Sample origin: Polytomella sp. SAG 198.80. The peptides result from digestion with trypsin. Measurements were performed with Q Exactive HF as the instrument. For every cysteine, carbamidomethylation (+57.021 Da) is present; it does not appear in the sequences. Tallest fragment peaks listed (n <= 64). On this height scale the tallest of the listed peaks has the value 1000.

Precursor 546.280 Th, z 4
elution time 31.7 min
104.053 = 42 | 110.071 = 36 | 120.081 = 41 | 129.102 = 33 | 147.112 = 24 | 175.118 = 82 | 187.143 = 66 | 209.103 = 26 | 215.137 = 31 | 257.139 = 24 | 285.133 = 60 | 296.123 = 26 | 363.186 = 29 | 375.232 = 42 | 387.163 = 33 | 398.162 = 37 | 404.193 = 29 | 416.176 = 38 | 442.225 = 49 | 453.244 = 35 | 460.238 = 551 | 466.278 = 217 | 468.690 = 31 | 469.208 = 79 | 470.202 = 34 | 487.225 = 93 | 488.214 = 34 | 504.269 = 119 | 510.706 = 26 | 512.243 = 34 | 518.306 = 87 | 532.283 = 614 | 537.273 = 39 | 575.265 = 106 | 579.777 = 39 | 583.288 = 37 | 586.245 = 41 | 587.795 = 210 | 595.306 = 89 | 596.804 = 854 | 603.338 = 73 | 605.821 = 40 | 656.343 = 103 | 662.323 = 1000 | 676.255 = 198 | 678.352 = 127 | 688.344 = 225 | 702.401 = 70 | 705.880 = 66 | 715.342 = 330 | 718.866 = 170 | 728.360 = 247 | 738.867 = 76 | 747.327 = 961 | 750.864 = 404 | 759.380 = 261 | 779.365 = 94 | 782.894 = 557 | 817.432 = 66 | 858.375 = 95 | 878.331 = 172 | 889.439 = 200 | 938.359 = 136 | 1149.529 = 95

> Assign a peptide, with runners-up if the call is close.
* QFQTIAGLMEGTARPDYKR: confident

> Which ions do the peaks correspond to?
mz,ion
175.12,y1+
466.28,y3+
678.35,y5+
453.24,y7++
532.28,y9++
596.80,y10++
662.32,y11++
718.87,y12++
782.89,y14++
404.19,b3+
817.43,y6-NH3+
587.80,y10-H2O++
738.87,y13-NH3++
387.16,b3-NH3+
487.23,b4-H2O+
488.21,b4-NH3+
187.14,TI-CO internal
215.14,TI internal
104.05,Imm-M
120.08,Imm-F

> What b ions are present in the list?
b3.

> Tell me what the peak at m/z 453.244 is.
The signal at m/z 453.244 is annotated y7++: the last 7 residues (ARPDYKR), charge 2+.

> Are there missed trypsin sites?
Number missed: 1, directly after K18.